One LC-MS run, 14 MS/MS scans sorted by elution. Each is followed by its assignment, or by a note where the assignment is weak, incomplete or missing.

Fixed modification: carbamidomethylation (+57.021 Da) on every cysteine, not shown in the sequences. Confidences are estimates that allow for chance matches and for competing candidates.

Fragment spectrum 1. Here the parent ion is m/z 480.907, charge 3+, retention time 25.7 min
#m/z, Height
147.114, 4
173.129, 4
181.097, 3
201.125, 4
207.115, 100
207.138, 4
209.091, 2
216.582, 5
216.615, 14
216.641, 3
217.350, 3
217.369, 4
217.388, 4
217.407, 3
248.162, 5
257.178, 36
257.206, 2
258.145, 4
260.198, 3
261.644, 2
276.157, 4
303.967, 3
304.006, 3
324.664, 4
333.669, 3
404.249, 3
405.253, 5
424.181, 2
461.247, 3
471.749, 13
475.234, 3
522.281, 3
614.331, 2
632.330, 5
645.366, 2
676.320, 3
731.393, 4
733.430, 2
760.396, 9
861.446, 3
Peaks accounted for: 147.114 [y_1], 276.157 [y_2], 676.320 [y_6], 522.281 [b_4], 261.644 [b_4²⁺], 333.669 [b_6²⁺], 258.145 [y_2-H2O], 324.664 [b_6-H2O²⁺], 475.234 [parent-NH3³⁺]
Interpretation: RLDHSGVGDLDEK [75%]
Observed mass: 1439.699 Da

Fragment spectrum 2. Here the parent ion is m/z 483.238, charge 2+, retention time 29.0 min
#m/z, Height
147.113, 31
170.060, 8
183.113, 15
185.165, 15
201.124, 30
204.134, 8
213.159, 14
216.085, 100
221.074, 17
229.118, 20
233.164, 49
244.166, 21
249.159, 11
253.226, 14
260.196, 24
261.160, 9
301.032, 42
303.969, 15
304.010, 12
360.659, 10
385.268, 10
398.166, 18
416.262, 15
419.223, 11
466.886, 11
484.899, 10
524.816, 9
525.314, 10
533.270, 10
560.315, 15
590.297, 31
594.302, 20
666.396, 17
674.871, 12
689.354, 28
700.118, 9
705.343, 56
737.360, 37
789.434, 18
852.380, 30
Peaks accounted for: nothing assigned
Interpretation: no confident match
Observed mass: 964.461 Da

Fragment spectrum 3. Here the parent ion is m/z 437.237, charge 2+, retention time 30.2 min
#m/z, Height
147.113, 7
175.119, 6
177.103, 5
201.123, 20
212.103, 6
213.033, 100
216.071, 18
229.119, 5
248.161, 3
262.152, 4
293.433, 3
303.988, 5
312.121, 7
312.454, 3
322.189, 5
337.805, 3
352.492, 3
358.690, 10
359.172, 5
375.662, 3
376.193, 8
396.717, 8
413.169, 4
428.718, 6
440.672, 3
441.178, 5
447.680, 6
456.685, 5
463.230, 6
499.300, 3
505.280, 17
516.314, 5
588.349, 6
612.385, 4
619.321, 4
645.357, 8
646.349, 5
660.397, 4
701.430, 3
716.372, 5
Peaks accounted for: 147.113 [y_1], 516.314 [y_5], 645.357 [y_6], 229.119 [b_2], 201.123 [a_2], 428.718 [parent-NH3²⁺]
Interpretation: DLEAIQGK [40%]
Observed mass: 872.459 Da

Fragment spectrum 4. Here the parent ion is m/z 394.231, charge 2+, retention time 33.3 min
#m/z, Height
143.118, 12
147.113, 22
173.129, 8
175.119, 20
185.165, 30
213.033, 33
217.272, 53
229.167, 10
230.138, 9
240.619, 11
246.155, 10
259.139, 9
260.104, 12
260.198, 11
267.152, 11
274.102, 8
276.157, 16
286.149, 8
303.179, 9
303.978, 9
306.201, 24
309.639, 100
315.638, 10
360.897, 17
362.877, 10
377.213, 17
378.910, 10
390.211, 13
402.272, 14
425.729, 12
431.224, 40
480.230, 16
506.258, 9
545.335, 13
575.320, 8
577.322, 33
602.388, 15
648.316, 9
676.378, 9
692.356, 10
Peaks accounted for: nothing assigned
Interpretation: none found
Observed mass: 786.447 Da

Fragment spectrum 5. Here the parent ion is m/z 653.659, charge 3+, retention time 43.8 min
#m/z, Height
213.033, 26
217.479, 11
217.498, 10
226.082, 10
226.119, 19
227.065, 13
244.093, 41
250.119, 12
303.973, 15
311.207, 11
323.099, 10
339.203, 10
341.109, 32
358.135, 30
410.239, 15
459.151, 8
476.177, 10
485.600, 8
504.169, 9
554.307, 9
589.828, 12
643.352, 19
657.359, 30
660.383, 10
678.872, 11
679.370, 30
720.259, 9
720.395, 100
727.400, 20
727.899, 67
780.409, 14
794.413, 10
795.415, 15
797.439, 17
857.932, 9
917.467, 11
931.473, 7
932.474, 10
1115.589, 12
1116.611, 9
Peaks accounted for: nothing assigned
Interpretation: no reliable match
Observed mass: 1957.955 Da

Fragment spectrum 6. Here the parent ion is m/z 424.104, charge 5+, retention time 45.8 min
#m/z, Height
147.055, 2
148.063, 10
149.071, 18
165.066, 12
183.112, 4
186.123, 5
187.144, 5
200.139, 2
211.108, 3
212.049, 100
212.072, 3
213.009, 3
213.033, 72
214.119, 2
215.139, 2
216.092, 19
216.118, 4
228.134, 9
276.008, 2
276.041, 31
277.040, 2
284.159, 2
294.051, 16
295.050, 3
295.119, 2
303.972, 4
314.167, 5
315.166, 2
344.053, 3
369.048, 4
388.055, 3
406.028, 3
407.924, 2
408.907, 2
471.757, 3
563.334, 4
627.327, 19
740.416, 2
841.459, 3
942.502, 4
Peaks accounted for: nothing assigned
Interpretation: none found
Observed mass: 2115.484 Da

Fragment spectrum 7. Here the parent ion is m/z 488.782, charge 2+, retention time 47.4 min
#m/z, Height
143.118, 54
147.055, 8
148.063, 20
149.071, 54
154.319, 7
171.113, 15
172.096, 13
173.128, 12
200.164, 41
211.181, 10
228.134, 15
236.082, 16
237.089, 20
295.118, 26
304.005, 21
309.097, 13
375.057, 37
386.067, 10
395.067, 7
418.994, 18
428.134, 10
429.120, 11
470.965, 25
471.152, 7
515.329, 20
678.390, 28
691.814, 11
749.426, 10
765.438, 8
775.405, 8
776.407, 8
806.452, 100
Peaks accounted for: 678.390 [y_5], 749.426 [y_6], 806.452 [y_7], 171.113 [b_2], 228.134 [b_3], 143.118 [a_2]
Interpretation: GLGAVLYQR [45%]
Observed mass: 975.549 Da

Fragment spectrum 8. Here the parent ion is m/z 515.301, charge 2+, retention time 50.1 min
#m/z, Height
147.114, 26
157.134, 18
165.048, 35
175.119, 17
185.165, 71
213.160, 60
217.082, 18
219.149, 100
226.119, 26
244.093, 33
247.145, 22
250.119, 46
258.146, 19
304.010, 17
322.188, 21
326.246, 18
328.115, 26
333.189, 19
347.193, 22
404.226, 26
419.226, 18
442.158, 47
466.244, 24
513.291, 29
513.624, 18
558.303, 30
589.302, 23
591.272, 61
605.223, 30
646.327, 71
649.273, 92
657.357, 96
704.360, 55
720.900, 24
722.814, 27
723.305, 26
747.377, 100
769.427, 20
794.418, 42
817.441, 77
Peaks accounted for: 147.114 [y_1], 419.226 [y_5], 591.272 [y_7], 704.360 [y_8], 817.441 [y_9], 213.160 [b_2], 326.246 [b_3], 185.165 [a_2], 244.093 [DGA internal]
Interpretation: IVLLGDGASGK [90%]
Elemental formula: C45H80N12O15
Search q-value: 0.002
Taxon: Danio rerio
Observed mass: 1028.587 Da
Order not fixed by the main ion series: I1-V2, G5-D6, G7-G10

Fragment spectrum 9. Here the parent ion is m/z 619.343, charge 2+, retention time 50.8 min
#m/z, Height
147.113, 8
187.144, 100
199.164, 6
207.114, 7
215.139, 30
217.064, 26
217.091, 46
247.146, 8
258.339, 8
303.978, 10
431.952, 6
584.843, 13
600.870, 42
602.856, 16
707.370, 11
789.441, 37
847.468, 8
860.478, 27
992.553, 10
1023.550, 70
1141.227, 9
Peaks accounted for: 147.113 [y_1], 789.441 [y_8], 860.478 [y_9], 1023.550 [y_10], 215.139 [b_2], 187.144 [a_2]
Interpretation: TIYAGNALSTVK [85%]
Elemental formula: C55H92N14O18
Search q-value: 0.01
Taxon: Danio rerio
Observed mass: 1236.671 Da
Order not fixed by the main ion series: T1-I2, G5-V11

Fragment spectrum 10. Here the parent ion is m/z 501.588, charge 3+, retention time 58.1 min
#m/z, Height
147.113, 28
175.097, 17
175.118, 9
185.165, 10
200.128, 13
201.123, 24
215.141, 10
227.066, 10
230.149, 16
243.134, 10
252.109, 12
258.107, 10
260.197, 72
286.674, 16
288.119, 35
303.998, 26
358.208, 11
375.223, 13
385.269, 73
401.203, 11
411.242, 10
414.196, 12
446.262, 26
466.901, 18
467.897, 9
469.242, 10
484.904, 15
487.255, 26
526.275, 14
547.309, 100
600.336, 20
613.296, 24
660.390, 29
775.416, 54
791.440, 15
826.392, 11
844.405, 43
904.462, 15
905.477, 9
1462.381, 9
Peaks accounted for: 175.118 [y_1], 411.242 [y_3], 526.275 [y_4], 613.296 [y_5], 252.109 [b_2]
Interpretation: NHPWLELSDVHR [75%]
Observed mass: 1501.742 Da

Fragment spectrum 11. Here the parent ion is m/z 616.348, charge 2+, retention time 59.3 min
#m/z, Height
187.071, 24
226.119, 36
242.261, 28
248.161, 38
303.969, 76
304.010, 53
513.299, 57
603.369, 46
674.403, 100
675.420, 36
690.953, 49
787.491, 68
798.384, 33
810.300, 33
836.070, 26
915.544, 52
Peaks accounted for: 248.161 [y_2], 603.369 [y_5], 674.403 [y_6], 787.491 [y_7], 915.544 [y_8], 513.299 [y_9-H2O²⁺]
Interpretation: TSQQIAELITK [98%]
Elemental formula: C53H94N14O19
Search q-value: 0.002
Taxon: Danio rerio
Observed mass: 1230.681 Da
Order not fixed by the main ion series: T1-Q3, E7-I9, T10-K11

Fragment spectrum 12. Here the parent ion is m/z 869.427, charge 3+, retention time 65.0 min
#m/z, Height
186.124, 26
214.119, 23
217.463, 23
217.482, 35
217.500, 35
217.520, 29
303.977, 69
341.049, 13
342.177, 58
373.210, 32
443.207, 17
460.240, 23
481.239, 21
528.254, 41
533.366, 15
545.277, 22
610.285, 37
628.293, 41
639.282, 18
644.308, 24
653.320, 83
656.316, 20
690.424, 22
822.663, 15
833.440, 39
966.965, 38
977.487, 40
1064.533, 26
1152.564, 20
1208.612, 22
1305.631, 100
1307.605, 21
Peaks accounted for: nothing assigned
Interpretation: no peptide assigned
Observed mass: 2605.259 Da

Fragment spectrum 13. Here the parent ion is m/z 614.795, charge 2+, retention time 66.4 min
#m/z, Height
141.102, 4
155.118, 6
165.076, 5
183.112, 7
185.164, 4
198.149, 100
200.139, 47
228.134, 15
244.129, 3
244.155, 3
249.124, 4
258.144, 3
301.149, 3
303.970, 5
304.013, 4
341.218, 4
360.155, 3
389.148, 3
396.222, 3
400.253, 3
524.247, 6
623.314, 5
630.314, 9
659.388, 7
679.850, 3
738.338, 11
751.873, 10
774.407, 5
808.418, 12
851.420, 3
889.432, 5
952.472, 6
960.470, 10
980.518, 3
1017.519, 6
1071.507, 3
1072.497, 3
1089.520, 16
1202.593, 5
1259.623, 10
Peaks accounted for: 524.247 [y_4], 623.314 [y_5], 738.338 [y_6], 851.420 [y_7], 952.472 [y_8], 360.155 [b_3-H2O], 249.124 [a_2]
Interpretation: EFTIDVGYER [90%]
Elemental formula: C55H81N13O19
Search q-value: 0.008
Taxon: Danio rerio
Observed mass: 1227.575 Da
Order not fixed by the main ion series: E1-F2, G7-R10
Another precursor seems to contribute: NILGSVGIEADDERLNK [z=3] - 228.134 [b_2], 341.218 [b_3], 774.407 [y_6], 889.432 [y_7], 960.470 [y_8], 1089.520 [y_9], 1202.593 [y_10], 1259.623 [y_11]

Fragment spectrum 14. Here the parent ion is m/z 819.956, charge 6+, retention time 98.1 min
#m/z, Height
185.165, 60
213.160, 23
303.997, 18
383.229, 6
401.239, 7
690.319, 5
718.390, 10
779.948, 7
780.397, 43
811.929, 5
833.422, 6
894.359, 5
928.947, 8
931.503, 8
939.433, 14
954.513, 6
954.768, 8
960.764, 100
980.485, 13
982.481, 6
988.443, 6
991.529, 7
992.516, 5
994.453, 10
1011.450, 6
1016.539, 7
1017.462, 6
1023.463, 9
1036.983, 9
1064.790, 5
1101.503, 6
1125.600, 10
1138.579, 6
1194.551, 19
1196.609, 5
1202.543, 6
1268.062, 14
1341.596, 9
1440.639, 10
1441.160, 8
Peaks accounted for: nothing assigned
Interpretation: unassigned
Observed mass: 4913.692 Da

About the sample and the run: Sample source (organism): Danio rerio. Protease: trypsin. MS/MS on Q Exactive HF, fragmentation by HCD.